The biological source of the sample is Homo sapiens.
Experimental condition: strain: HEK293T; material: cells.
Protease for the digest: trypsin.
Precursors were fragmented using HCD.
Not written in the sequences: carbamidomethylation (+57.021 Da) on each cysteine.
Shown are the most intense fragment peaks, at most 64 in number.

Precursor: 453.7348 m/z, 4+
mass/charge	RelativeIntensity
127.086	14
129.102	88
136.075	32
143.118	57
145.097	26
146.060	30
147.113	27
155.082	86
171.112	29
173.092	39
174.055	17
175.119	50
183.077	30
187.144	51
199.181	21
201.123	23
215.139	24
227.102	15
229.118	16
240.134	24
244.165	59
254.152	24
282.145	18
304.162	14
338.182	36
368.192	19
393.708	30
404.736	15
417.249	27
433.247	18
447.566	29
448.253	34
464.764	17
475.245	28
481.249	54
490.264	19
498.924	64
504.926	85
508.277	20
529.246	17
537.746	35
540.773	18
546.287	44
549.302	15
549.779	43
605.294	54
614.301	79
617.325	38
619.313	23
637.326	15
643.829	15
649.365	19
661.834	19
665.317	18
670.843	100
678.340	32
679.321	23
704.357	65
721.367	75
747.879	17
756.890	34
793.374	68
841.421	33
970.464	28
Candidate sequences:
  EAVATLEKEHSAELER	almost certain
Chemical formula: C76H126N22O29 | Theoretical neutral mass: 1810.9061 Da | Matched intensity: 52% | Cleavages seen: 13 of 15 | Protein's organism: Homo sapiens | Order not shown by the fragments: E1-V3
Labelled peaks: y(11)++ (670.843) | y(13)+++ (504.926) | y(10)++ (614.301) | y(12)++ (721.367) | y(6) (704.357) | AV-CO internal (143.118) | y(12)+++ (481.249) | y(10)-H2O++ (605.294) | TL-CO internal (187.144) | y(1) (175.119) | y(4) (546.287) | y(9)++ (549.779) | a(2) (173.092) | y(5) (617.325) | y(13)++ (756.890) | y(7) (841.421) | b(2)-H2O (183.077) | AV internal (171.112) | y(11)+++ (447.566) | y(8) (970.464) | y(3) (417.249) | TL internal (215.139) | y(11)-H2O++ (661.834) | b(3)-H2O (282.145) | y(9)-H2O++ (540.773) | y(13)-H2O++ (747.879) | y(2) (304.162)